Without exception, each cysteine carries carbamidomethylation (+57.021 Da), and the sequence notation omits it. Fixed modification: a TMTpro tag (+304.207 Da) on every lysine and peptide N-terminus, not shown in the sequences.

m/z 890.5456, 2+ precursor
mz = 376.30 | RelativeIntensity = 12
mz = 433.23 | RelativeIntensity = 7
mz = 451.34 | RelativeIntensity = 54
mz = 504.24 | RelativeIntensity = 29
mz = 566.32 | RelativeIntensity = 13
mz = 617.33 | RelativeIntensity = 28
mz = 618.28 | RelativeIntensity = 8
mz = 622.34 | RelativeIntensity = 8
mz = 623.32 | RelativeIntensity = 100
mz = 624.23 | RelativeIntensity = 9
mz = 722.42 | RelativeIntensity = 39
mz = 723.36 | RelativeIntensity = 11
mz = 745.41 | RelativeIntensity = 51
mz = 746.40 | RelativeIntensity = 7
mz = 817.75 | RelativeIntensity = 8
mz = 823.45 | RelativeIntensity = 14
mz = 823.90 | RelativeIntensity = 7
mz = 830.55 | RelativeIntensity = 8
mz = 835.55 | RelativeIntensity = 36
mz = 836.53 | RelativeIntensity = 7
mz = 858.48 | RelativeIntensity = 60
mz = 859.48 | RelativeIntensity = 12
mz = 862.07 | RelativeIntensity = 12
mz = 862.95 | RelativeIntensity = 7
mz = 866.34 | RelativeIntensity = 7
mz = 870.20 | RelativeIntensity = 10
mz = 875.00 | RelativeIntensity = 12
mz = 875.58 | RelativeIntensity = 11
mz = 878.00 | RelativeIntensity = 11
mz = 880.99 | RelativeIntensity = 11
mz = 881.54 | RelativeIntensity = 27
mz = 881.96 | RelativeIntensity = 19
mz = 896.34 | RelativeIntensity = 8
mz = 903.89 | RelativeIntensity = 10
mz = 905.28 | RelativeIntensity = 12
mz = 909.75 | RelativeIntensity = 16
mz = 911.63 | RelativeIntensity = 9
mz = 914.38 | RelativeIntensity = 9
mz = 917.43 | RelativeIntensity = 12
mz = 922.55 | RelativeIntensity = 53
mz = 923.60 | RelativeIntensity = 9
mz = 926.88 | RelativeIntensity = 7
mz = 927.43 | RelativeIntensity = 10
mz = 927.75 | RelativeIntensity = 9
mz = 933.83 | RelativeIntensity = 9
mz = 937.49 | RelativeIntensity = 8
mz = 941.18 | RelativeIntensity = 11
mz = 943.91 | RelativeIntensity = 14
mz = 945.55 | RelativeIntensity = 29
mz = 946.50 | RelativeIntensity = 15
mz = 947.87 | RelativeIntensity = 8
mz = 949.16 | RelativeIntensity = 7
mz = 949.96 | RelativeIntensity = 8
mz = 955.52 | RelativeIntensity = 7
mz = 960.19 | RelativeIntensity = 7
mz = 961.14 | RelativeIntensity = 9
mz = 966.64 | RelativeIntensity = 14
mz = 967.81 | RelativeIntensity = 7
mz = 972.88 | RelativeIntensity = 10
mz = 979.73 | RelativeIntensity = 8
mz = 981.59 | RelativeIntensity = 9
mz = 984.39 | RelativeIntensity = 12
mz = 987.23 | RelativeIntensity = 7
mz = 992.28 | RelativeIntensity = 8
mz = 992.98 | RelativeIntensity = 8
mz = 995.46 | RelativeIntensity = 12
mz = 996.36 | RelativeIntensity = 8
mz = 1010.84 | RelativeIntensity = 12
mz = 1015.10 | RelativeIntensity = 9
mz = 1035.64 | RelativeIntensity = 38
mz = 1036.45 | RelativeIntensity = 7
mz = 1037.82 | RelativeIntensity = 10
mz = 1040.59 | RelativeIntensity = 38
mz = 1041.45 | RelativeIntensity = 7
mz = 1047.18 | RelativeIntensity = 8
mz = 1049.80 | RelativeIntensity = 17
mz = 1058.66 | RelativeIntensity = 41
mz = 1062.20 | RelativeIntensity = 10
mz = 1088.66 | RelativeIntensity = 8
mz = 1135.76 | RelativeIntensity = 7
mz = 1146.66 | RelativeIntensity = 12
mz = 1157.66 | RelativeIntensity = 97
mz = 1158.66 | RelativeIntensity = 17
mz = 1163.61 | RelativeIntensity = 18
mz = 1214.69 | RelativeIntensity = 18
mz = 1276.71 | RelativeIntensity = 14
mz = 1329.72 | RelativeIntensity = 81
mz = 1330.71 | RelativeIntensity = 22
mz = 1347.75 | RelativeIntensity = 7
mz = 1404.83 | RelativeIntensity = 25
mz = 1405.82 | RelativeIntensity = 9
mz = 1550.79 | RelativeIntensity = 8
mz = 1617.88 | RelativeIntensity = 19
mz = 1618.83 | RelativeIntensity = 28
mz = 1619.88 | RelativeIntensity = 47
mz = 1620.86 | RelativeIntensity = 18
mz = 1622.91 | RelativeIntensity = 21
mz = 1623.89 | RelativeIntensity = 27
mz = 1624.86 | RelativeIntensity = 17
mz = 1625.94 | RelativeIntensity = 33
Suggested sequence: AGALQLSLVGDK
Assignment confidence: 0.99
Modifications: only the fixed ones
Explained intensity: 60%
Bond coverage: 11 of 11
Order not shown by the fragments: none
Identified fragments:
  623.32 y3
  1157.66 b9
  1329.72 b11
  858.48 b6
  451.34 y1
  922.55 y6
  745.41 b5
  1058.66 b8
  722.42 y4
  1035.64 y7
  1040.59 b8-H2O
  835.55 y5
  504.24 b3
  945.55 b7
  617.33 b4
  881.54 p-H2O++
  1404.83 y11
  1330.71 b11 iso1
  1163.61 y8
  1214.69 b10
  1158.66 b9 iso1
  946.50 b7 iso1
  1276.71 y9
  566.32 y2
  1146.66 y8-NH3
  376.30 b1
  859.48 b6 iso1
  723.36 y4 iso1
  923.60 y6 iso1
  624.23 y3 iso1
  1405.82 y11 iso1
  618.28 b4 iso1
  830.55 a6
  1347.75 y10
  1041.45 b8-H2O iso1
  433.23 b2
  1036.45 y7 iso1
  836.53 y5 iso1
  746.40 b5 iso1

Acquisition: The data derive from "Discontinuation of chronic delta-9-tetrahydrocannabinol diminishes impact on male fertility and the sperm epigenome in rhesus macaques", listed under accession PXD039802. The sample analysed here came from Macaca mulatta. Enzyme used for proteolysis: trypsin. The instrument was Orbitrap Fusion. Fragment tolerance: 0.5 m/z.